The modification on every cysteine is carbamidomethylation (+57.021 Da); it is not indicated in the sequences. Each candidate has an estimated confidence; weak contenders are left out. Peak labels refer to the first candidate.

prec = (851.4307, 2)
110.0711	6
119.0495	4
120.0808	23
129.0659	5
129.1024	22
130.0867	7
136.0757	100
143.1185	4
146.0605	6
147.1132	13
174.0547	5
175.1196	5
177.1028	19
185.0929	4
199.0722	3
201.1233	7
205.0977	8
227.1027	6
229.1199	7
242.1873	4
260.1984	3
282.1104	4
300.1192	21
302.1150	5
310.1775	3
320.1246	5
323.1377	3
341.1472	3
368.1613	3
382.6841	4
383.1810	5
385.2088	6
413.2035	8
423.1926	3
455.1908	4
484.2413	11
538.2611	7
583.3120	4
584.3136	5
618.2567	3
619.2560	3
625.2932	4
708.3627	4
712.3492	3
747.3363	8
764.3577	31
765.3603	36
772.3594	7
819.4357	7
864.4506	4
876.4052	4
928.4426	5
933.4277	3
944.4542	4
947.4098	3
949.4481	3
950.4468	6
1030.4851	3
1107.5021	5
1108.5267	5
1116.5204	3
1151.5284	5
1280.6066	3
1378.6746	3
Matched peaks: [(120.0808, "imm F"), (129.1024, "y1-H2O+"), (130.0867, "y1-NH3+"), (147.1132, "y1+"), (242.1873, "y2-H2O+"), (260.1984, "y2+"), (819.4357, "precursor-CH4SO++")]
Peptide call: TFEDRM[Oxidation]DLFSALIK
Confidence in the match: possible, 60%
Neutral mass: 1700.847 Da

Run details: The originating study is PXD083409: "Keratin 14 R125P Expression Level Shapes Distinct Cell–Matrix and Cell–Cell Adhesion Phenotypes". Organism of origin: Homo sapiens. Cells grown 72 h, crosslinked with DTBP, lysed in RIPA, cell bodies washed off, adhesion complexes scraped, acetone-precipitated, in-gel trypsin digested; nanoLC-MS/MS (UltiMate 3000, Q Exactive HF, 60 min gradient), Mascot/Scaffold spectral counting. The sample: material: integrin adhesion complexes from keratinocytes; time: 72 h culture; extract: DTBP-crosslinked integrin adhesion complex isolation, in-gel trypsin digestion. The enzyme used for digestion was trypsin. Instrument = Q Exactive HF.